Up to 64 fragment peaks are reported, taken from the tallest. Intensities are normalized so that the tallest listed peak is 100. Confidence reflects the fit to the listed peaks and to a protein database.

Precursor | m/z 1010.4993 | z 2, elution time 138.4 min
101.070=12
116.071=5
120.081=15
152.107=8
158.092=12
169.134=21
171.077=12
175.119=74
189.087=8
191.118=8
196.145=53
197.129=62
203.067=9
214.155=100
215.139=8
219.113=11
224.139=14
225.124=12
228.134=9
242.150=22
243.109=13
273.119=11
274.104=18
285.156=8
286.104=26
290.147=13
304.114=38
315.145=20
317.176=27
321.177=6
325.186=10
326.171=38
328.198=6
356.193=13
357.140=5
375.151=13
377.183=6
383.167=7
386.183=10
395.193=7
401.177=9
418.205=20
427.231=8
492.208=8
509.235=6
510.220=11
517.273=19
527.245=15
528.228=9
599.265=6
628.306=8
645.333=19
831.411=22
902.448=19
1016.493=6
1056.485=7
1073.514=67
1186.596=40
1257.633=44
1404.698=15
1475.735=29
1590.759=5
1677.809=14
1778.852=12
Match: QITSDAFALGNAWQVQDR, 0.99
Modified residues: none | Monoisotopic mass: 2018.9810 Da | Precursor error: +1.5 ppm | Cleavages seen: 16 of 17 | Stretches of unproven order: Q1-I2
Assignments: 175.119 y1, 290.147 y2, 418.205 y3, 517.273 y4, 645.333 y5, 831.411 y6, 902.448 y7, 1016.493 y8, 1073.514 y9, 1186.596 y10, 1257.633 y11, 1404.698 y12, 1475.735 y13, 1590.759 y14, 1677.809 y15, 1778.852 y16, 242.150 b2, 158.092 y1-NH3, 273.119 y2-NH3, 401.177 y3-NH3, 628.306 y5-NH3, 1056.485 y9-NH3, 224.139 b2-H2O, 225.124 b2-NH3, 325.186 b3-H2O, 326.171 b3-NH3, 527.245 b5-H2O, 528.228 b5-NH3, 599.265 b6-NH3, 101.070 a1, 214.155 a2, 171.077 int. TS-H2O, 189.087 int. TS, 191.118 int. AF-CO, 197.129 int. IT-H2O, 203.067 int. SD, 215.139 int. IT, 219.113 int. AF, 228.134 int. QV, 243.109 int. GNA, 274.104 int. SDA, 285.156 int. LGN, 286.104 int. TSD-H2O, 304.114 int. TSD, 315.145 int. WQ, 356.193 int. QVQ, 375.151 int. TSDA, 386.183 int. AWQ, 120.081 imm. F

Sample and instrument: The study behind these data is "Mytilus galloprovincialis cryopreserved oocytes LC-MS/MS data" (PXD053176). Origin (species): Mytilus galloprovincialis. Protein digestion was performed with trypsin. Data were collected on LTQ Orbitrap Elite.